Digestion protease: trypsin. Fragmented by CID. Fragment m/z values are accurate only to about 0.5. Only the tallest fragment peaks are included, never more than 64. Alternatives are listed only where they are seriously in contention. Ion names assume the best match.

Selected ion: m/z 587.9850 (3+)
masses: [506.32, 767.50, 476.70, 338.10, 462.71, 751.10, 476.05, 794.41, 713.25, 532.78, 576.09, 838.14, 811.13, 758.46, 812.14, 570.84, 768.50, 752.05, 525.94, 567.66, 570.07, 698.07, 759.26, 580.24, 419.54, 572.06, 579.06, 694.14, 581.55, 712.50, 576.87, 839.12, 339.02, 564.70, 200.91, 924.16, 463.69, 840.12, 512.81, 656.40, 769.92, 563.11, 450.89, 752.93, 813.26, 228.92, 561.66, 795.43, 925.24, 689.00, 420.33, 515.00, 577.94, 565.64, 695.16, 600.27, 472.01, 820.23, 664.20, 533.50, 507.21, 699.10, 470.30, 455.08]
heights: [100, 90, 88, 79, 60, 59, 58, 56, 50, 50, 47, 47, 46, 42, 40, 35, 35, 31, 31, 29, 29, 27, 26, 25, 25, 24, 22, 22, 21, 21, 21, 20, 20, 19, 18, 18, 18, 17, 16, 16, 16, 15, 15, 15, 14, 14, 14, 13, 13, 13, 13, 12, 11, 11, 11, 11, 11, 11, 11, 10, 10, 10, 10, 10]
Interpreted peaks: 200.91 a(2), 228.92 b(2), 338.10 y(2), 419.54 y(7)^2+, 450.89 y(3), 462.71 b(8)^2+, 472.01 b(4), 476.70 y(8)^2+, 506.32 b(9)^2+, 532.78 y(9)^2+, 579.06 y(4), 656.40 b(12)^2+, 694.14 y(5), 695.16 y(5) 13C, 698.07 b(6), 699.10 b(6) 13C, 713.25 b(13)^2+, 751.10 y(6), 752.05 y(6) 13C, 767.50 y(13)^2+, 794.41 b(14)^2+, 811.13 b(7), 838.14 y(7), 839.12 y(7) 13C, 924.16 b(8), 925.24 b(8) 13C
Best hit: DIENILILSGDQLYR
Match confidence: very strong
Lower-ranked matches: none found
Elemental formula: C78H128N20O26; Calculated monoisotopic mass: 1760.9309 Da; Explained intensity: 56%; Cleavages seen: 11 of 14